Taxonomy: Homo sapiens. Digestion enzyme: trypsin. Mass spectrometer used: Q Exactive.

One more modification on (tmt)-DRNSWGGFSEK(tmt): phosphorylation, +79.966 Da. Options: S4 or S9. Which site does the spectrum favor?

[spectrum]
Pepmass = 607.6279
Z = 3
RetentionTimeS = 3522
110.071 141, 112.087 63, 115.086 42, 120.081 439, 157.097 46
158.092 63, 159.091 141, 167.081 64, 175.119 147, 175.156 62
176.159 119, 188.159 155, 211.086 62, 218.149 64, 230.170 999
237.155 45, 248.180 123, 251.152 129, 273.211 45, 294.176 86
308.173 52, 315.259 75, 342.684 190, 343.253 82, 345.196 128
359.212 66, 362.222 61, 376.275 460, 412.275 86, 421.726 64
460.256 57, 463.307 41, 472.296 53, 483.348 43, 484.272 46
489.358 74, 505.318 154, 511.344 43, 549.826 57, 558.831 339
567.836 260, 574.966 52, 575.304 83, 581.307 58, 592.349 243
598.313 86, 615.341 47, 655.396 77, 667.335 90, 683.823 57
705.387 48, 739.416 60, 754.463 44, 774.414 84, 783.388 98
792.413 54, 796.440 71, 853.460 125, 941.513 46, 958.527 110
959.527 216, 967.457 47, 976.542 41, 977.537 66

The site is S4: (tmt)-DRNS(ph)WGGFSEK(tmt). The fragment evidence, y3 at 592.349, y5 at 796.440 and y6 at 853.460, agrees with S4 but not with S9.

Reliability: 0.99
What each peak is: y1 376.275, y2 505.318, y3 592.349, y4 739.416, y5 796.440, y6 853.460, b1 345.196, b2^2 251.152, b3 615.341, b3^2 308.173, b2-NH3 484.272, b3-NH3 598.313, b4-H3PO4^2 342.684, p-H3PO4^3 574.966, immonium R-NH3 112.087, immonium F 120.081, immonium W 159.091, intact tag 230.170, p-H3PO4^3 iso1 575.304